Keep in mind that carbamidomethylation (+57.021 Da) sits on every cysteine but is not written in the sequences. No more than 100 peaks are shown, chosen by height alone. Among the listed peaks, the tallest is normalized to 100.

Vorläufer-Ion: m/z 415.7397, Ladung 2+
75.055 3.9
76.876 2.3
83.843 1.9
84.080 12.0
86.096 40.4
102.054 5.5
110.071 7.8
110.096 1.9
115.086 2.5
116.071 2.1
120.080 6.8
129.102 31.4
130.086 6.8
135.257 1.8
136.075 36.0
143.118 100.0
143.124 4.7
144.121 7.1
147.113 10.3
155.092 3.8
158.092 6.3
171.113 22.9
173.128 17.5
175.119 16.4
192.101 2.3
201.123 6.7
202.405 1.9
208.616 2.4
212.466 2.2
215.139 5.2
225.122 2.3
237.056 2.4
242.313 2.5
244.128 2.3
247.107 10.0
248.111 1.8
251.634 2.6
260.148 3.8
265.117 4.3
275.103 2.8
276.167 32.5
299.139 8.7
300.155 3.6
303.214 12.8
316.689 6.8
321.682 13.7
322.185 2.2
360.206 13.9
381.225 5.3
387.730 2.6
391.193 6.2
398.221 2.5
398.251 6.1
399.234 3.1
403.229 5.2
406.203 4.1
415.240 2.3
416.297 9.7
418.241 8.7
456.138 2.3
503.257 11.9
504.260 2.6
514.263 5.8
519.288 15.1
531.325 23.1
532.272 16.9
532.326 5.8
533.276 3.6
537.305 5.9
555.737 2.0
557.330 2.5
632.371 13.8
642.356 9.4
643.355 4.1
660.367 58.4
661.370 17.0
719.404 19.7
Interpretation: GIEIDRK
Certainty: 98%
Other possibilities: none
Formula: C35H63N11O12
Theoretical neutral mass: 829.4658 Da
Precursor mass error: -1.1 ppm
Matched intensity: 52%
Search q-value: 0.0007
Protein: Large ribosomal subunit protein bL9 (rplI, A0A2D3LKJ2)
Location: 106-112
Taxon: Prevotella intermedia
Stretches of unproven order: G1-I2
Fragment annotation:
K-NH3 immonium: 84.080
L/I immonium: 86.096
E immonium: 102.054
y1-H2O: 129.102
y1-NH3: 130.086
a2: 143.118
a2 iso1: 144.121
y1: 147.113
b2: 171.113
b3: 300.155
y2: 303.214
y5-H2O^2: 321.682
y5-H2O^2 iso1: 322.185
y3: 418.241
int(EIDR): 514.263
y4: 531.325
y4 iso1: 532.326
y5-H2O: 642.356
y5-H2O iso1: 643.355
y5: 660.367
y5 iso1: 661.370

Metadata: Sampled organism(s): Prevotella intermedia ATCC 25611 = DSM 20706. Digestion protease: trypsin. Instrument for these spectra: Orbitrap Fusion Lumos.